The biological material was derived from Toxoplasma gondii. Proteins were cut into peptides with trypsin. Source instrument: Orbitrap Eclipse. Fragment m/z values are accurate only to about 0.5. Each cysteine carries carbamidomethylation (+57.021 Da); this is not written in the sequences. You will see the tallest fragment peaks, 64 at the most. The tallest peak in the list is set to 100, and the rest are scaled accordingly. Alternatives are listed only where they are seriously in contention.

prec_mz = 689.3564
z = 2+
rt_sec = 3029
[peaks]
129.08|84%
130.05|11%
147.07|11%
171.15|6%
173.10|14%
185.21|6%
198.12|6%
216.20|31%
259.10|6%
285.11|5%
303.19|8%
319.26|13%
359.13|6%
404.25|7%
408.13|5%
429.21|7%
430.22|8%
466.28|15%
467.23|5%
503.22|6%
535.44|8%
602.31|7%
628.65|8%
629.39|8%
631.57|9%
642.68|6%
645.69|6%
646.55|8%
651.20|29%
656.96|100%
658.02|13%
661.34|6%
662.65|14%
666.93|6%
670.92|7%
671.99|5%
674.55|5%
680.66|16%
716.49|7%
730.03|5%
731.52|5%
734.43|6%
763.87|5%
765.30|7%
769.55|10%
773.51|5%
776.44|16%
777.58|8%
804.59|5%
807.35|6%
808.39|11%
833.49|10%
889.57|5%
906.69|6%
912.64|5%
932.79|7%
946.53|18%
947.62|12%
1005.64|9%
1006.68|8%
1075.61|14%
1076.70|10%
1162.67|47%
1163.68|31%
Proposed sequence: SKSEGLFYFTAK
Estimated confidence: 99%
Calculated mass: 1376.6976 Da
Precursor mass error: +0.5 ppm
Intensity explained: 49%
Backbone bonds with an ion: 9 of 11
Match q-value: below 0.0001
From protein: Emp24/gp25L/p24 family protein (TGME49_310750, A0A125YIQ0)
Taxon: Toxoplasma gondii
Precursor neutral mass: 1376.698 Da
Identified fragments:
147.07	y1
319.26	y3
466.28	y4
629.39	y5
776.44	y6
889.57	y7
946.53	y8
1075.61	y9
1162.67	y10
216.20	b2
303.19	b3
602.31	b6
912.64	b8
129.08	y1-H2O
198.12	b2-H2O
285.11	b3-H2O
731.52	b7-H2O
404.25	a4
680.66	precursor-H2O^2
467.23	y4 isotope
777.58	y6 isotope
947.62	y8 isotope
1076.70	y9 isotope
1163.68	y10 isotope